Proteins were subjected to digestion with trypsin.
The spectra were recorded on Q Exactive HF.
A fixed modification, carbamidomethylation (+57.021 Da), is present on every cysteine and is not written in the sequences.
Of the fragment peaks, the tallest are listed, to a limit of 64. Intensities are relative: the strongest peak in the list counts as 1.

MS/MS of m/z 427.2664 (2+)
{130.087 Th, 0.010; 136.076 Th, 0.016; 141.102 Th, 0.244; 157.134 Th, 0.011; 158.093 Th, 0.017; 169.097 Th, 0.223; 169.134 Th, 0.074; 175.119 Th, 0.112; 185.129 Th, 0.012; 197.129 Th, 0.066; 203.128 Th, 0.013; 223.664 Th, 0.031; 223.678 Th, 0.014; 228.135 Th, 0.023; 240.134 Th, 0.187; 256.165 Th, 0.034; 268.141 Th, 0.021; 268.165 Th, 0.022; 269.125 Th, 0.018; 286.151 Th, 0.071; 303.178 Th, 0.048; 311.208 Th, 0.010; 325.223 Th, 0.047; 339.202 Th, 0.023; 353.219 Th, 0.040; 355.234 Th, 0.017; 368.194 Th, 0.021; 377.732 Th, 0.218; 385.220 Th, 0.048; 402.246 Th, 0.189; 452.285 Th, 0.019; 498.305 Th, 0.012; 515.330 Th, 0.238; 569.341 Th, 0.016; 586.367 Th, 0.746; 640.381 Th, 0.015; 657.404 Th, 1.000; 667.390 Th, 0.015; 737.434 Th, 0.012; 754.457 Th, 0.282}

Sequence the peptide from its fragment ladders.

Taking the precursor at m/z 427.2664 with its charge of 2+, we get a neutral mass of 852.518 Da.

For the y series, read from the C-terminus and start from water plus a proton (19.018):
y1 175.119: +156.101 = R
y2 303.178: +128.059 = Q
y3 402.246: +99.068 = V
y4 515.330: +113.084 = L/I
y5 586.367: +71.037 = A
y6 657.404: +71.037 = A
y7 754.457: +97.053 = P
What is left from the last y ion to MH+: 99.07 = V

With a proton (1.007) as the starting point, the b ladder from the N-terminus reads:
b2 197.129: +196.122 = perhaps P + V (order unknown)
b3 268.165: +71.036 = A
b4 339.202: +71.037 = A
b5 452.285: +113.083 = L/I
Subtracting water and the last b ion from MH+: 383.23 = a gap, not read here

The matched sequence, VPAAIVQR, has a theoretical mass of 852.518 Da. The mass differences alone cannot distinguish L from I.

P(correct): 99%
Marked peaks:
141.102	internal-PA-CO
157.134	internal-AI-CO
158.093	y1-NH3
169.097	internal-PA
169.134	a2
175.119	y1
185.129	internal-AI
197.129	b2
228.135	internal-VQ
240.134	internal-PAA
256.165	internal-AAI
268.165	b3
286.151	y2-NH3
303.178	y2
311.208	a4
339.202	b4
353.219	internal-PAAI
355.234	internal-AAIV
377.732	y7++
385.220	y3-NH3
402.246	y3
452.285	b5
498.305	y4-NH3
515.330	y4
569.341	y5-NH3
586.367	y5
640.381	y6-NH3
657.404	y6
737.434	y7-NH3
754.457	y7